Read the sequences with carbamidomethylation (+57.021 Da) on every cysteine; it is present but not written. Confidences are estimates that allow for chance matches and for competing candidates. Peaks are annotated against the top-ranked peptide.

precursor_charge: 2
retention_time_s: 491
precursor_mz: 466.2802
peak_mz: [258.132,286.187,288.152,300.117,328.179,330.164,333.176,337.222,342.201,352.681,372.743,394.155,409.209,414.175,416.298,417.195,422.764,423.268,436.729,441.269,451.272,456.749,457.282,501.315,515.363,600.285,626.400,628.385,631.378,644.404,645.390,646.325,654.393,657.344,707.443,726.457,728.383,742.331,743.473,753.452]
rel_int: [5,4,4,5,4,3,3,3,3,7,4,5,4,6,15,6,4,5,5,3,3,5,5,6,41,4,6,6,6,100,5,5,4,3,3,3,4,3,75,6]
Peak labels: 286.187 y2-NH3 | 288.152 b3 | 330.164 internal-TVE | 342.201 internal-EVI | 416.298 y3 | 417.195 b4 | 422.764 y7 2+ | 441.269 internal-VEVI | 515.363 y4 | 626.400 y5-H2O | 644.404 y5 | 743.473 y6
Suggested sequence: STVEVIKR (prob. 99%)
Mods: none
Calculated mass: 930.5498 Da
Explained intensity: 67%
Cleavages seen: 5 of 7
Protein: Dystonin (DST, Q03001)
Location: 5447-5454
Taxon: Homo sapiens

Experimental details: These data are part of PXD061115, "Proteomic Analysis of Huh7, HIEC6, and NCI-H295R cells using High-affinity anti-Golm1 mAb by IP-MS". Material from Homo sapiens was analysed. The sample: strain: HIEC-6; treatment: control IgG pull-down; extract: immunoprecipitation. enzyme=trypsin. Instrument | Bruker Daltonics timsTOF series.